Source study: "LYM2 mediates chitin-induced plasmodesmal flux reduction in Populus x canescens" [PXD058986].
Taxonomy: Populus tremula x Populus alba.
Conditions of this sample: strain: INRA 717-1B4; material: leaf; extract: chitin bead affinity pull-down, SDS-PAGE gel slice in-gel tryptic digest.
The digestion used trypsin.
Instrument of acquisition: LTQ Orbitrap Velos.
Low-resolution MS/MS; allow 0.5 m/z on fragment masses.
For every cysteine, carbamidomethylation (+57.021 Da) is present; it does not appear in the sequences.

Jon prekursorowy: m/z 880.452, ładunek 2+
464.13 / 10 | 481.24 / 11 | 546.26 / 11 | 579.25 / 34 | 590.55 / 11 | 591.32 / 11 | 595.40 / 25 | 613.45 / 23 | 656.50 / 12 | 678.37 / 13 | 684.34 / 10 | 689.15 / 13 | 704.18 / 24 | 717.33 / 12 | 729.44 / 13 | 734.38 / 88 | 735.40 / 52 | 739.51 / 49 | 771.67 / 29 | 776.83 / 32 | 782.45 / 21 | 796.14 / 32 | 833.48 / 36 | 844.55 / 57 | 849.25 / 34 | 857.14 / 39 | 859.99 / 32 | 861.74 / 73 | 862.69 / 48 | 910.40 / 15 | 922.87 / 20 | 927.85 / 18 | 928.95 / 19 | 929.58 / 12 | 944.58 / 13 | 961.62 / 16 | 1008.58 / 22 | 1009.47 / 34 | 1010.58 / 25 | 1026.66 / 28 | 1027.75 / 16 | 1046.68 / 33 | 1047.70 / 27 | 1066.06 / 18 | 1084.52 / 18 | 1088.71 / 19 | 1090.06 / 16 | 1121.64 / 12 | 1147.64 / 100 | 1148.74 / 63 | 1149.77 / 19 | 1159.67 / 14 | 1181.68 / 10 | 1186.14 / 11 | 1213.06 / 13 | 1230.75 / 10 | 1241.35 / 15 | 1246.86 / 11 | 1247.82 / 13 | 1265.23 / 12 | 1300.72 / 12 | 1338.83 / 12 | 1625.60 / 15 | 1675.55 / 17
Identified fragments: y8 = 734.38; y9 = 833.48; y10 = 961.62; y10^2 = 481.24; y11 = 1147.64; b6 = 613.45; b9 = 1026.66; b6-H2O = 595.40; b7-NH3 = 782.45; b8-NH3 = 910.40; b9-H2O = 1008.58; b13-H2O = 1338.83; y8 13C = 735.40; b9 13C = 1027.75; y11 13C = 1148.74
Leading candidate: GTLNQVWQVGSSVDAAK
Match probability: 0.90
Modifications: none; Formula: C76H122N22O26; Calculated mass: 1758.8901 Da; Share of listed intensity explained: 33%; Bond coverage: 4 of 16; Source protein: Cytochrome b561 and DOMON domain-containing protein (D5086_0000066850, A0A4U5QP71); Location: 158-174